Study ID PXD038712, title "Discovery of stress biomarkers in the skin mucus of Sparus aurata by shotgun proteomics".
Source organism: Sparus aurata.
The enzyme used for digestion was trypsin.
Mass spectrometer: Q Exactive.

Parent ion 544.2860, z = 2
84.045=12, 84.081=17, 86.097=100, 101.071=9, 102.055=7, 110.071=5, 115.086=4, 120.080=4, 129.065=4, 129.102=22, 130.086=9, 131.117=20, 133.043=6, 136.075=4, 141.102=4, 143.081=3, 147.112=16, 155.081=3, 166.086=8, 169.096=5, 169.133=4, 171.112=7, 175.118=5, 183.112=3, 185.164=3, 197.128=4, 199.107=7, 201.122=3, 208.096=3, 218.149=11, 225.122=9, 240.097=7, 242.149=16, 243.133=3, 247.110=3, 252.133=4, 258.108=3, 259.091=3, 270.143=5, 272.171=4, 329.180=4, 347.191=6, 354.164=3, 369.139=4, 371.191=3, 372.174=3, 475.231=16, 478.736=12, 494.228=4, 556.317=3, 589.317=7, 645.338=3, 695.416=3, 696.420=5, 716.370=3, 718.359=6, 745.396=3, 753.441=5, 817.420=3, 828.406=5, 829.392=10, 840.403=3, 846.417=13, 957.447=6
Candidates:
1) IQQELEEAK: 0.99
Mods: none | Molecular formula: C46H78N12O18 | Calculated monoisotopic mass: 1086.5557 Da | Mass error: +1.6 ppm | Matched intensity: 64% | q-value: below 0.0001 | Protein match: Nuclear cap binding protein subunit 1 (NCBP1, A0A671UH97) | Residues: 655-663
Fragment matches: 147.112 y1; 218.149 y2; 347.191 y3; 589.317 y5; 718.359 y6; 846.417 y7; 242.149 b2; 129.102 y1-H2O; 130.086 y1-NH3; 201.122 y2-NH3; 329.180 y3-H2O; 828.406 y7-H2O; 829.392 y7-NH3; 957.447 y8-NH3; 478.736 y8-H2O++; 225.122 b2-NH3; 240.097 internal QE-H2O; 243.133 internal EL; 258.108 internal QE; 259.091 internal EE; 354.164 internal ELE-H2O; 372.174 internal ELE; 84.045 Imm-E-H2O; 84.081 Imm-K-NH3; 86.097 Imm-L/I; 101.071 Imm-Q; 102.055 Imm-E
Likely also present: TPATAAVPC[Carbamidomethyl]AK, charge 2, m/z 543.78; its peaks: 199.107 b2; 270.143 b3; 371.191 b4; 475.231 y4; 645.338 y6; 716.370 y7; 817.420 y8